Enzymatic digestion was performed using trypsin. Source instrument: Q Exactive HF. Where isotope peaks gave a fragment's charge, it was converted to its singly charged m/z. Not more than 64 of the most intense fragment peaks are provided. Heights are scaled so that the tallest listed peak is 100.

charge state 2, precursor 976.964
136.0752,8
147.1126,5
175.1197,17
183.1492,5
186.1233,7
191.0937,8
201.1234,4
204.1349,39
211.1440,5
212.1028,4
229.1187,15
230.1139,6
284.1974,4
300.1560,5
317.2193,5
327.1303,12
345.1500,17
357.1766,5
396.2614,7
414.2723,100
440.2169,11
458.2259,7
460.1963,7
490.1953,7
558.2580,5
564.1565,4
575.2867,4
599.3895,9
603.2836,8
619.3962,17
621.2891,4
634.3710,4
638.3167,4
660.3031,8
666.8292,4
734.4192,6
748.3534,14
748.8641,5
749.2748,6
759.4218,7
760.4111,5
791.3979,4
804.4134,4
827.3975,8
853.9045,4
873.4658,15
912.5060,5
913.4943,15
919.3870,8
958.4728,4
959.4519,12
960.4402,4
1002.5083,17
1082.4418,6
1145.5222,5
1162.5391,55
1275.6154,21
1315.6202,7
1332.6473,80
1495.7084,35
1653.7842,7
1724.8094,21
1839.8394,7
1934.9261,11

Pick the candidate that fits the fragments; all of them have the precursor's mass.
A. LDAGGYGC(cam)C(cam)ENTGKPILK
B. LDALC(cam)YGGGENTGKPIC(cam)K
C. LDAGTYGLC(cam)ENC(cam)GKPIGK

C = LDAGTYGLC(cam)ENC(cam)GKPIGK. Matches (b and y ions) = 8 for A, 7 for B and 25 for C.

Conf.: very high
Peak identities:
y4+	414.2723
y12+	1332.6473
y10+	1162.5391
y2+	204.1349
y13+	1495.7084
y16+	1724.8094
y11+	1275.6154
y9+	1002.5083
y8+	873.4658
b2+	229.1187
y13++	748.3534
b5-H2O+	440.2169
y6+	599.3895
Imm-Y	136.0752
y15++	827.3975
b7-H2O+	660.3031
b6-H2O+	603.2836
y15+	1653.7842
y2-H2O+	186.1233
y12-NH3+	1315.6202
b5+	458.2259
int NC(cam)GK	460.1963
y17+	1839.8394
y4-H2O+	396.2614
y7+	759.4218
int AGT	230.1139
int PI-CO	183.1492
y3+	317.2193
b4+	357.1766
b3+	300.1560
y10-NH3+	1145.5222
int PI	211.1440
y1+	147.1126
b6+	621.2891
b8+	791.3979
a2+	201.1234
y11++	638.3167
int AGT-H2O	212.1028
y12++	666.8292
int C(cam)ENC(cam)	564.1565
y16-H2O++	853.9045